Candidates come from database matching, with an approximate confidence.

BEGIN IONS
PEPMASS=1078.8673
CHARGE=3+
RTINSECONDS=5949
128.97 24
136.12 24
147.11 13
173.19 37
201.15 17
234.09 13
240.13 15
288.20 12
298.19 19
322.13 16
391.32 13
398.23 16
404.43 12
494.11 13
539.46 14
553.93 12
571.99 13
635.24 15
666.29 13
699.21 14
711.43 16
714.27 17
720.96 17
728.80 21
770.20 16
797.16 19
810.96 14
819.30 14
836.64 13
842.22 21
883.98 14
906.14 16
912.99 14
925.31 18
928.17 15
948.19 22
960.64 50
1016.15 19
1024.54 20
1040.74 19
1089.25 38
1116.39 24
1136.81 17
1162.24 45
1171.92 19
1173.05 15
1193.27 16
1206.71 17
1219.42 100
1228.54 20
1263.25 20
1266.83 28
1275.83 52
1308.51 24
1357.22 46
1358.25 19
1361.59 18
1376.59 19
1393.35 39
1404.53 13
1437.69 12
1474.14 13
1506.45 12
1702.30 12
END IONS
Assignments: 147.11 (y1), 635.24 (y5), 819.30 (y14 2+), 960.64 (y17 2+), 1024.54 (y18 2+), 1162.24 (y20 2+), 1219.42 (y21 2+), 1275.83 (y22 2+), 1357.22 (y23 2+), 1474.14 (y25 2+), 201.15 (b2), 288.20 (b3), 1266.83 (y22-H2O 2+), 173.19 (a2), 136.12 (immonium Y)
Call: SLSYAYINFQQPADAERALDTMNFEVIK, 0.90
Chemical formula: C145H220N36O46S
Error: +3.0 ppm
Matched intensity: 36%
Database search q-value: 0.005

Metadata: Sample origin: Xenopus laevis. Sample details: material: egg extract; extract: biotinylated H3.3 N-terminal tail peptide pull-down, streptavidin beads. Cleaved with trypsin. Fragmentation by HCD; spectra measured on Orbitrap Fusion. Fragment masses are of low resolution, good to about 0.5 m/z.